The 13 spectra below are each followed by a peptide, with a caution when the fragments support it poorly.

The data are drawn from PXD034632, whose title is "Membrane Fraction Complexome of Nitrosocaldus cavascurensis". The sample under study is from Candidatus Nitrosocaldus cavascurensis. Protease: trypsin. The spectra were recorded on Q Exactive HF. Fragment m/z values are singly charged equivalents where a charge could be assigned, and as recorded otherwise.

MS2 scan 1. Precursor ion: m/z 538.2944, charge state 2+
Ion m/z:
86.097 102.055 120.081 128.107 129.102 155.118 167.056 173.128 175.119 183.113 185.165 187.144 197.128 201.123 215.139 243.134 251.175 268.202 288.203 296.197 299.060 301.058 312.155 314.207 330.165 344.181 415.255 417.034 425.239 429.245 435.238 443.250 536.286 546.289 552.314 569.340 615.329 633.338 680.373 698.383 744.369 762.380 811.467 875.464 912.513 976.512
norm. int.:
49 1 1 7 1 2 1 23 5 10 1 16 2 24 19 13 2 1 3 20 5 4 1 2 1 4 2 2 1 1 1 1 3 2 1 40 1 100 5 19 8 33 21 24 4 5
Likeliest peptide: VTIEPTM[Oxidation]LR
P(correct): 99%
Runners-up: none in contention
Modifications: oxidation on M7; Precursor error: -0.1 ppm; Taxon: Candidatus Nitrosocaldus
Explained peaks:
* 175.119 = y1
* 288.203 = y2
* 435.238 = y3
* 536.286 = y4
* 633.338 = y5
* 762.380 = y6
* 875.464 = y7
* 976.512 = y8
* 201.123 = b2
* 314.207 = b3
* 443.250 = b4
* 569.340 = y5-CH4SO
* 615.329 = y5-H2O
* 698.383 = y6-CH4SO
* 744.369 = y6-H2O
* 811.467 = y7-CH4SO
* 912.513 = y8-CH4SO
* 183.113 = b2-H2O
* 296.197 = b3-H2O
* 425.239 = b4-H2O
* 173.128 = a2
* 415.255 = a4
* 187.144 = internal TI-CO
* 197.128 = internal TI-H2O
* 215.139 = internal TI
* 243.134 = internal IE
* 344.181 = internal TIE
* 86.097 = imm. L/I
* 102.055 = imm. E

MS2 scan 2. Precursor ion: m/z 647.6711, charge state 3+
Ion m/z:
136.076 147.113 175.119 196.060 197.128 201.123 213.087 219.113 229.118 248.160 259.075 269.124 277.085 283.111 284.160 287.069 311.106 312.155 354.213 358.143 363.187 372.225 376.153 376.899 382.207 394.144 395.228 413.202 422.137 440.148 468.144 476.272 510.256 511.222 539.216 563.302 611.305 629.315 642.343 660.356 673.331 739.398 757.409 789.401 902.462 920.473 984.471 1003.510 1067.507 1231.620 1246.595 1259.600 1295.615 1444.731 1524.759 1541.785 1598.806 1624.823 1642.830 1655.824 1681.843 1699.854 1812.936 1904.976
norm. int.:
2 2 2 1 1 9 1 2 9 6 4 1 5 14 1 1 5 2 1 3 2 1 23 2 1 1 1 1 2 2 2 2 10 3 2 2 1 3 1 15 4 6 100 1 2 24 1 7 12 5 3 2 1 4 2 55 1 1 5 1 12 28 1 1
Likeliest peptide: AGIGTPVVGRDEC[Carbamidomethyl]INAGVR
P(correct): 99%
Runners-up: none in contention
Modifications: carbamidomethylation on C13; Precursor error: +0.9 ppm; Taxon: Candidatus Nitrosocaldus
Explained peaks:
* 175.119 = y1
* 789.401 = y7
* 1246.595 = y11
* 673.331 = y12²⁺
* 1444.731 = y13
* 1541.785 = y14
* 1642.830 = y15
* 1699.854 = y16
* 1812.936 = y17
* 1524.759 = y14-NH3
* 1624.823 = y15-H2O
* 1681.843 = y16-H2O
* 382.207 = b5-H2O
* 1295.615 = b13-NH3

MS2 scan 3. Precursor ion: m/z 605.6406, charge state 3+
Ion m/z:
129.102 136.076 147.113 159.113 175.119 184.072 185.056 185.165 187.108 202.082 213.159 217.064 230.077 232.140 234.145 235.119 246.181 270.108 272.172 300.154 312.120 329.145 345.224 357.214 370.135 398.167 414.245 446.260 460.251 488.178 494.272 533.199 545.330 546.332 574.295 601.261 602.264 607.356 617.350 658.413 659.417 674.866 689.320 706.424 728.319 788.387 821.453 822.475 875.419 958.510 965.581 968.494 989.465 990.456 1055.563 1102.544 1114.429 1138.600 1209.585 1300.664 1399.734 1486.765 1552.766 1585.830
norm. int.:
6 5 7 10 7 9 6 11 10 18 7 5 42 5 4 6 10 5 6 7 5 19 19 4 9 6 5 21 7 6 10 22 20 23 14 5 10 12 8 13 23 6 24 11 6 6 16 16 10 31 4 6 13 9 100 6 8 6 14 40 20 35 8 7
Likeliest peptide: NDVSVGSTPHDVIYVGR
P(correct): 99%
Runners-up: none in contention
Modifications: none; Precursor error: +2.3 ppm; Taxon: Candidatus Nitrosocaldus
Explained peaks:
* 175.119 = y1
* 232.140 = y2
* 494.272 = y4
* 607.356 = y5
* 706.424 = y6
* 821.453 = y7
* 958.510 = y8
* 1055.563 = y9
* 1300.664 = y12
* 1399.734 = y13
* 1486.765 = y14
* 1585.830 = y15
* 230.077 = b2
* 329.145 = b3
* 1138.600 = y10-H2O
* 312.120 = b3-NH3
* 398.167 = b4-H2O
* 202.082 = a2
* 159.113 = internal VS-CO
* 185.165 = internal VI-CO
* 187.108 = internal VS
* 213.159 = internal VI
* 235.119 = internal PH
* 136.076 = imm. Y

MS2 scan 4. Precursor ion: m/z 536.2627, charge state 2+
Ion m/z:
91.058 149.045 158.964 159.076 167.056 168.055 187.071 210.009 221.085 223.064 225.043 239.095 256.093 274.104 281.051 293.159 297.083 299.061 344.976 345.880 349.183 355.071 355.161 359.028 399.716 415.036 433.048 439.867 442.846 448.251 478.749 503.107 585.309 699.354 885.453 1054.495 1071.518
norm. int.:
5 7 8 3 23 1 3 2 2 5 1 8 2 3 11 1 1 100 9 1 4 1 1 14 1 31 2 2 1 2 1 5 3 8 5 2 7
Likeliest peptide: DASVNHVSSR
P(correct): 90%
Runners-up: none in contention
Modifications: none; Precursor error: +0.3 ppm; Taxon: Candidatus Nitrosocaldus
Explained peaks:
* 349.183 = y3
* 448.251 = y4
* 585.309 = y5
* 293.159 = y5²⁺
* 699.354 = y6
* 399.716 = y7²⁺
* 885.453 = y8
* 478.749 = y9²⁺
* 187.071 = b2
* 274.104 = b3
* 256.093 = b3-H2O
* 355.161 = b4-H2O
* 159.076 = a2
* 1071.518 = precursor

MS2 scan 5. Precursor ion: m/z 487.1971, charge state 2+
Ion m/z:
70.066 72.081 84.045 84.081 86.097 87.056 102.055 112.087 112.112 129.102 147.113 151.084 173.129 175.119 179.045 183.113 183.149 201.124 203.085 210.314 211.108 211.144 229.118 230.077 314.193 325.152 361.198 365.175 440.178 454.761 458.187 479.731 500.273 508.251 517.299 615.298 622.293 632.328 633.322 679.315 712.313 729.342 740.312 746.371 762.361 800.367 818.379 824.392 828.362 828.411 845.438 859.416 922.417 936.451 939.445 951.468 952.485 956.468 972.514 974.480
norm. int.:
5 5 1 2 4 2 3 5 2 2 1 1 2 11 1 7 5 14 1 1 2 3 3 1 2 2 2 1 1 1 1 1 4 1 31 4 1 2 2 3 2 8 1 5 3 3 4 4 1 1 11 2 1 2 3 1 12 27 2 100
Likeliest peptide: M[Oxidation]M[Oxidation]GNDFAR
P(correct): 90%
Runners-up: none in contention
Modifications: oxidation on M1 and oxidation on M2; Precursor error: +0.3 ppm; Taxon: Candidatus Nitrosocaldus
Explained peaks:
* 175.119 = y1
* 508.251 = y4
* 622.293 = y5
* 679.315 = y6
* 87.056 = imm. N
* 112.087 = imm. R-NH3

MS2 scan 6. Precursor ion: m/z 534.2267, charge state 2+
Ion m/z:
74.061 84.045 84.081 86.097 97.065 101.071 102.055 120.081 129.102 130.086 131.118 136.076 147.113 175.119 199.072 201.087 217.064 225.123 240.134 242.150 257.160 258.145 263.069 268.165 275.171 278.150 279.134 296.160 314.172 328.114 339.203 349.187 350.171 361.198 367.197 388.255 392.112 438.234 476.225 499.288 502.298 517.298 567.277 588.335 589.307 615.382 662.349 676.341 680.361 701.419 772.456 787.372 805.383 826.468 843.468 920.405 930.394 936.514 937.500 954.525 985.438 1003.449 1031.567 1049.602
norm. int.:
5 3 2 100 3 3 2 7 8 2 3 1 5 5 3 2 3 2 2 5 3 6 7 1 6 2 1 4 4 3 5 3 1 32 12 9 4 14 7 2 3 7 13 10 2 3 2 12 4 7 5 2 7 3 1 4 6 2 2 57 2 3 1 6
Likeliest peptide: M[Oxidation]DESIDWR
P(correct): 99%
Runners-up: none in contention
Modifications: oxidation on M1; Precursor error: -0.1 ppm; Taxon: Candidatus Nitrosocaldus
Explained peaks:
* 175.119 = y1
* 361.198 = y2
* 476.225 = y3
* 589.307 = y4
* 676.341 = y5
* 805.383 = y6
* 920.405 = y7
* 263.069 = b2
* 392.112 = b3
* 787.372 = y6-H2O
* 199.072 = b2-CH4SO
* 328.114 = b3-CH4SO
* 84.045 = imm. E-H2O
* 86.097 = imm. L/I
* 102.055 = imm. E

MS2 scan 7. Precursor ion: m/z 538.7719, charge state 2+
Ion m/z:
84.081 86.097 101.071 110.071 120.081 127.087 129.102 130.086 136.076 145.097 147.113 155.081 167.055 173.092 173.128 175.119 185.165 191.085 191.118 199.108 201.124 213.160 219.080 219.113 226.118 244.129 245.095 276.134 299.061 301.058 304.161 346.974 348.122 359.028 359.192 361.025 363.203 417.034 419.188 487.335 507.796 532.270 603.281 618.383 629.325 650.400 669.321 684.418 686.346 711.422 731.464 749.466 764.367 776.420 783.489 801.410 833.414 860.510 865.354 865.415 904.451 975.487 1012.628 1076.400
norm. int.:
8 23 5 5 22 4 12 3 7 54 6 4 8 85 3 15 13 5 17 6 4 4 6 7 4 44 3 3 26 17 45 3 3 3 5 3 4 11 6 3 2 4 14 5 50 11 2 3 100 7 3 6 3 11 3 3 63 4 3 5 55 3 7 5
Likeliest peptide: TAAFGPIDER
P(correct): 99%
Runners-up: none in contention
Modifications: none; Precursor error: -0.5 ppm; Taxon: Candidatus Nitrosocaldus
Explained peaks:
* 175.119 = y1
* 304.161 = y2
* 419.188 = y3
* 532.270 = y4
* 629.325 = y5
* 686.346 = y6
* 833.414 = y7
* 904.451 = y8
* 975.487 = y9
* 173.092 = b2
* 244.129 = b3
* 669.321 = y6-NH3
* 155.081 = b2-H2O
* 226.118 = b3-H2O
* 145.097 = a2
* 191.118 = internal AF-CO
* 219.113 = internal AF
* 276.134 = internal AFG
* 86.097 = imm. L/I
* 120.081 = imm. F

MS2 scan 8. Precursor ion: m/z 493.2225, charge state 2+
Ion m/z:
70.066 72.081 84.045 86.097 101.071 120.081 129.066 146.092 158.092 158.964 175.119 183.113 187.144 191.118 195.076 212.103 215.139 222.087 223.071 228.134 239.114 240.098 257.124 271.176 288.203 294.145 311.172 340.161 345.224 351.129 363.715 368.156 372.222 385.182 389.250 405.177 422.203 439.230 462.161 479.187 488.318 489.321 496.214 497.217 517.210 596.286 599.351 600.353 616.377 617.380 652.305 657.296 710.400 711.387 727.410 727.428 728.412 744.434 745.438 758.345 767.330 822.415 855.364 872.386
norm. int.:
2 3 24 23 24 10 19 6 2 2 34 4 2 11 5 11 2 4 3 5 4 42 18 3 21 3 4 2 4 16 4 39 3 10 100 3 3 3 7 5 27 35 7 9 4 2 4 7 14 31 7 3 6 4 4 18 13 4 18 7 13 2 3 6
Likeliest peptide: AFDSFNER
P(correct): 90%
Runners-up: none in contention
Modifications: none; Precursor error: +0.3 ppm; Taxon: Candidatus Nitrosocaldus
Explained peaks:
* 175.119 = y1
* 652.305 = y5
* 767.330 = y6
* 158.092 = y1-NH3
* 191.118 = a2
* 84.045 = imm. E-H2O
* 120.081 = imm. F

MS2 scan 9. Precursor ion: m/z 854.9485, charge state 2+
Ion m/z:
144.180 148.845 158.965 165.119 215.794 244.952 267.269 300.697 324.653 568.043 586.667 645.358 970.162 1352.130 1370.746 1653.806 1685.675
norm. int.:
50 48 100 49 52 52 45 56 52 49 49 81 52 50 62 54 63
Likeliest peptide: TGEFAGIGFAIPSNTVK
P(correct): 60%
Runners-up: none in contention
Explained peaks:
* 645.358 = y6

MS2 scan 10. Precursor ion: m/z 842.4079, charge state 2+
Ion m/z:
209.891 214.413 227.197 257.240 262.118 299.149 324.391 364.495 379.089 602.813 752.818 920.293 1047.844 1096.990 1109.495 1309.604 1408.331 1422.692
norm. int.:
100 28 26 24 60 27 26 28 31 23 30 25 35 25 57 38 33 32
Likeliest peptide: GTYNSWREEVSLSR
P(correct): 60%
Runners-up: none in contention
Explained peaks:
* 1309.604 = b11
* 1422.692 = b12

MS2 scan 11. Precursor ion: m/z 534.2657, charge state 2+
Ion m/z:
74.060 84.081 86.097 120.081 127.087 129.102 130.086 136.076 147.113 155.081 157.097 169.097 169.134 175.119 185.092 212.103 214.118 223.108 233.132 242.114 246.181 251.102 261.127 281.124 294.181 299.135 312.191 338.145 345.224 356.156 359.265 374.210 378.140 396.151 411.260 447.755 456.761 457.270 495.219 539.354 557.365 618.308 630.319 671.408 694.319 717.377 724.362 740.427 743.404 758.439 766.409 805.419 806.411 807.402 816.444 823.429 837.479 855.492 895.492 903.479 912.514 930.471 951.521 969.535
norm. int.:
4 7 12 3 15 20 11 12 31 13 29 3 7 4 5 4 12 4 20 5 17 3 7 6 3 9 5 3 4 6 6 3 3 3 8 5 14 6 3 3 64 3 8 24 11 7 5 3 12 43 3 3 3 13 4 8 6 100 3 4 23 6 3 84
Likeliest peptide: M[Oxidation]ILSM[Oxidation]DGLR
P(correct): 90%
Runners-up: none in contention
Modifications: oxidation on M1 and oxidation on M5; Precursor error: +1.6 ppm; Taxon: Candidatus Nitrosocaldus
Explained peaks:
* 175.119 = y1
* 345.224 = y3
* 694.319 = y6
* 807.402 = y7
* 261.127 = b2
* 374.210 = b3
* 630.319 = y6-CH4SO
* 743.404 = y7-CH4SO
* 233.132 = a2
* 86.097 = imm. L/I

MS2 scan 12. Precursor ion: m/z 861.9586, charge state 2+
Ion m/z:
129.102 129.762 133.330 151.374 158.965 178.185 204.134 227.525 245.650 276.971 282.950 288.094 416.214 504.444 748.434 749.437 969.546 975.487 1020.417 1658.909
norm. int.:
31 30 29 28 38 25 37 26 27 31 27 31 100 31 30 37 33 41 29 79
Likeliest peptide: VLGIEHVLAEVM[Oxidation]PDGK
P(correct): 60%
Runners-up: none in contention
Explained peaks:
* 204.134 = y2
* 416.214 = y4
* 975.487 = y9
* 748.434 = b7
* 129.102 = y1-H2O

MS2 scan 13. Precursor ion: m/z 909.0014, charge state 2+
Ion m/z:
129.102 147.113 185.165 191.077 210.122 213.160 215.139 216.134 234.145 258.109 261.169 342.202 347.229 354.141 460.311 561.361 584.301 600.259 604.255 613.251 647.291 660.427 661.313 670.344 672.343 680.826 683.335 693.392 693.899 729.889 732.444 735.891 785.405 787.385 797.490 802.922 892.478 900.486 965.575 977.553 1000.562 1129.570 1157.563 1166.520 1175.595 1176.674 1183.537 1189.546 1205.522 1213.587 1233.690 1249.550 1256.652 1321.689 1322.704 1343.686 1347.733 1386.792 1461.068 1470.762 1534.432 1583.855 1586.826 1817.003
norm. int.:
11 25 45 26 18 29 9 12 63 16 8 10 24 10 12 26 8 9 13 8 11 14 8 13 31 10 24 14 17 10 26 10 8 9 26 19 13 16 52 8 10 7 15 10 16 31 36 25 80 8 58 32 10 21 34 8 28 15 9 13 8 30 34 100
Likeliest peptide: VLEQNGPNPAHVTLISK
P(correct): 99%
Runners-up: none in contention
Modifications: none; Precursor error: +2.2 ppm; Taxon: Candidatus Nitrosocaldus
Explained peaks:
* 147.113 = y1
* 234.145 = y2
* 347.229 = y3
* 460.311 = y4
* 561.361 = y5
* 660.427 = y6
* 797.490 = y7
* 965.575 = y9
* 1176.674 = y11
* 1233.690 = y12
* 1347.733 = y13
* 802.922 = y15²⁺
* 213.160 = b2
* 342.202 = b3
* 584.301 = b5
* 1157.563 = b11
* 1256.652 = b12
* 1470.762 = b14
* 735.891 = b14²⁺
* 1583.855 = b15
* 129.102 = y1-H2O
* 216.134 = y2-H2O
* 729.889 = y14-NH3²⁺
* 1586.826 = y15-H2O
* 670.344 = b13-H2O²⁺
* 185.165 = a2
* 1129.570 = a11
* 900.486 = precursor-NH3²⁺
* 215.139 = internal TL
* 258.109 = internal EQ